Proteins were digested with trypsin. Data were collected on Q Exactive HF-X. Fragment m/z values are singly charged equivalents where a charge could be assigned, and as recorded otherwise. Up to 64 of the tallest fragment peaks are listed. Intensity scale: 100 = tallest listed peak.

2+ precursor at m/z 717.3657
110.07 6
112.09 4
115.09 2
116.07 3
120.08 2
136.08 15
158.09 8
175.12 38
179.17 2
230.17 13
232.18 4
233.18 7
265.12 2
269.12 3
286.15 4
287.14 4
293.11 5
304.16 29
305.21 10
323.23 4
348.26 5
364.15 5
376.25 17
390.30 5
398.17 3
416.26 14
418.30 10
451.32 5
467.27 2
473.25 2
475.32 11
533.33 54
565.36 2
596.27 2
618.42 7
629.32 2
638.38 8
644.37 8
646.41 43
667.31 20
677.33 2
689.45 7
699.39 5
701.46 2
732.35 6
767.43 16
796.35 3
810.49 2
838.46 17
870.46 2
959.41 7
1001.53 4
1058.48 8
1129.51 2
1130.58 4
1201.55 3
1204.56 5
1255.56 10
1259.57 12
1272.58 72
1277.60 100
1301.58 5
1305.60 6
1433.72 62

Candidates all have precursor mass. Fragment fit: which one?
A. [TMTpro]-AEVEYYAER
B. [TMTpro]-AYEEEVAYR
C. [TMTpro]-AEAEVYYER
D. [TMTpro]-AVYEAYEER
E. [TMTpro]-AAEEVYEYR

The answer is D. Matching b and y ions: 6 for A, 4 for B, 6 for C, 14 for D and 4 for E.

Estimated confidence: 99%
Matched peaks:
Imm-R-NH3: 112.09
Imm-Y: 136.08
y1-NH3: 158.09
y1: 175.12
y2-H2O: 286.15
y2-NH3: 287.14
y2: 304.16
tag ion: 305.21
a1: 348.26
internal-YEA: 364.15
b1: 376.25
b2: 475.32
y4: 596.27
b3: 638.38
y5: 667.31
b4: 767.43
y6: 796.35
b5: 838.46
y7: 959.41
b6: 1001.53
y8: 1058.48
b7: 1130.58
parent: 1433.72